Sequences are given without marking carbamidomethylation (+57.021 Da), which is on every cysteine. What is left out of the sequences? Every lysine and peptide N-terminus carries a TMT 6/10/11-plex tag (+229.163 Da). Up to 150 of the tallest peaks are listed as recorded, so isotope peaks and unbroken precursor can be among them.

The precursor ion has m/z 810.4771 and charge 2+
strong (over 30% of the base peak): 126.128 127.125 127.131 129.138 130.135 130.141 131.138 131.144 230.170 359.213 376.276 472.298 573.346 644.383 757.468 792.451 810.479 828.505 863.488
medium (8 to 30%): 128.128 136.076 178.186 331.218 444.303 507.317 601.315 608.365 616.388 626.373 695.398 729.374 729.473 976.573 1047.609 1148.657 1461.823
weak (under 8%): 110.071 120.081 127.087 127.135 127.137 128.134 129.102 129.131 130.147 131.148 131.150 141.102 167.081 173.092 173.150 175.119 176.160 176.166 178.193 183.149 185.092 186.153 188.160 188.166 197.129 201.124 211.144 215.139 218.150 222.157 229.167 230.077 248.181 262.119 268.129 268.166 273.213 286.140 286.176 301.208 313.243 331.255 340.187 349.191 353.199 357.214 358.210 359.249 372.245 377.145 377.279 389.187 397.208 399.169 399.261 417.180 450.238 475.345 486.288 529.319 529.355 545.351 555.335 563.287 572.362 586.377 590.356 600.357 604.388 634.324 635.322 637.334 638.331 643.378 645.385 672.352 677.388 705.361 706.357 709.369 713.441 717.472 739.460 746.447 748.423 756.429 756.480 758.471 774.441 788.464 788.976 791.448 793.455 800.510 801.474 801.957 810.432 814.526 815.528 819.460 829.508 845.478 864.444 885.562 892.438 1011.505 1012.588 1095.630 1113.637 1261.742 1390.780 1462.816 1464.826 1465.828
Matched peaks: 376.276 [y(1) +K]; 507.317 [y(2) +M]; 608.365 [y(3) +T]; 695.398 [y(4) +S]; 792.451 [y(5) +P]; 863.488 [y(6) +A]; 976.573 [y(7) +L]; 1047.609 [y(8) +A]; 1148.657 [y(9) +T]; 1261.742 [y(10) +I]; 359.213 [b(1) +E]; 472.298 [b(2) +I]; 573.346 [b(3) +T]; 644.383 [b(4) +A]; 757.468 [b(5) +L]; 828.505 [b(6) +A]; 1012.588 [b(8) +PS]; 1113.637 [b(9) +T]; 359.249 [y(1)-NH3]; 590.356 [y(3)-H2O]; 677.388 [y(4)-H2O]; 774.441 [y(5)-H2O]; 845.478 [y(6)-H2O]; 555.335 [b(3)-H2O]; 626.373 [b(4)-H2O]; 739.460 [b(5)-H2O]; 1095.630 [b(9)-H2O]; 331.218 [a(1)]; 444.303 [a(2)]; 545.351 [a(3)]; 616.388 [a(4)]; 729.473 [a(5)]; 800.510 [a(6)]; 801.474 [parent-H2O(2+)]; 801.957 [parent-NH3(2+)]; 810.479 [parent(2+)]; 167.081 [internal-PS-H2O]; 173.092 [internal-TA]; 185.092 [internal-PS]; 197.129 [internal-IT-H2O]; 215.139 [internal-IT]; 268.129 [internal-PST-H2O]; 268.166 [internal-ITA-H2O]; 286.140 [internal-PST]; 286.176 [internal-ITA]; 357.214 [internal-TALA]; 399.261 [internal-ITAL]; 417.180 [internal-PSTM]; 230.170 [intact tag]; 126.128 [tag reporter]; 127.125 [tag reporter]; 127.131 [tag reporter]; 127.135 [tag reporter]; 127.137 [tag reporter]; 128.128 [tag reporter]; 128.134 [tag reporter]; 129.131 [tag reporter]; 129.138 [tag reporter]; 130.135 [tag reporter]; 130.141 [tag reporter]; 130.147 [tag reporter]; 131.138 [tag reporter]; 131.144 [tag reporter]; 131.148 [tag reporter]; 131.150 [tag reporter]; 377.279 [y(1) isotope]; 645.385 [b(4) isotope]; 758.471 [b(5) isotope]; 793.455 [y(5) isotope]; 829.508 [b(6) isotope]
Sequence: EITALAPSTMK
Estimated probability: 0.99
Close rivals: -
Modified residues: only the fixed ones | Formula: C66[13C]8H128N14[15N]2O21S | Theoretical neutral mass: 1618.9370 Da | Matched intensity: 84% | Bonds covered: 10 of 10 | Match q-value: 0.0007 | Measured neutral mass: 1618.940 Da
Likely co-fragmented peptide: AANDAGYFNDEM[Oxidation]APIEVK, 3+, precursor 810.41. Ions: 372.245 [b(2)]; 475.345 [y(2)]; 486.288 [b(3)]; 601.315 [b(4)]; 604.388 [y(3)]; 672.352 [b(5)]; 717.472 [y(4)]; 729.374 [b(6)]; 814.526 [y(5)]; 885.562 [y(6)]; 892.438 [b(7)]

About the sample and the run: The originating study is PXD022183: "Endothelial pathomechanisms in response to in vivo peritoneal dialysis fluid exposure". The biological source of the sample is Homo sapiens. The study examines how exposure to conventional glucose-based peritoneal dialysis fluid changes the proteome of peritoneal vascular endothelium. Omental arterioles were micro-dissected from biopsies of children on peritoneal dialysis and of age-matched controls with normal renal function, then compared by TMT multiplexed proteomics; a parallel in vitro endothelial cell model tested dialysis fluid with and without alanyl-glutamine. For digestion, trypsin was used. Fragmentation: HCD; instrument: Q Exactive.